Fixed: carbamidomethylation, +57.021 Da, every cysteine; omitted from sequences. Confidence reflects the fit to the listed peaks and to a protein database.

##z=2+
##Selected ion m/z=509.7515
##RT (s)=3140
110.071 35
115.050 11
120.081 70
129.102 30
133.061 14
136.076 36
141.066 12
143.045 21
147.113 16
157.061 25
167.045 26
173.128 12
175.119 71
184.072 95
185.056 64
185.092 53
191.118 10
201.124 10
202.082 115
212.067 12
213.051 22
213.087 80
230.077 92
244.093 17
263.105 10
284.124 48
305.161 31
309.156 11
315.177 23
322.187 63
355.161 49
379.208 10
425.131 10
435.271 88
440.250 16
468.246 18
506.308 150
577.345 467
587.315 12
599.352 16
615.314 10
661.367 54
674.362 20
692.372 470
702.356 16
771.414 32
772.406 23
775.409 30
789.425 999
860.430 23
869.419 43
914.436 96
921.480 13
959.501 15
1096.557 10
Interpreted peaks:
y1 +R: 175.12
y2 +F: 322.19
y3 +I: 435.27
y4 +A: 506.31
y5 +A: 577.35
y6 +D: 692.37
y7 +P: 789.43
b2 +ND: 230.08
y2-NH3: 305.16
y6-H2O: 674.36
y7-H2O: 771.41
y7-NH3: 772.41
b2-H2O: 212.07
b2-NH3: 213.05
b4-NH3: 425.13
a2: 202.08
int. DP-CO: 185.09
int. DP: 213.09
int. PDA: 284.12
int. PDAA: 355.16
int. PDAAI: 468.25
int. PDAAIF: 615.31
Imm-F: 120.08
Possible peptides:
  NDPDAAIFR (confidence 0.99)
Mods: none; Precursor mass error: +0.5 ppm; Order not fixed by the main ion series: N1-D2

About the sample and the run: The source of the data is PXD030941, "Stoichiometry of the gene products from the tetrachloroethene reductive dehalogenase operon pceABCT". The proteins underwent trypsin digestion. The instrument used was Orbitrap Exploris 480.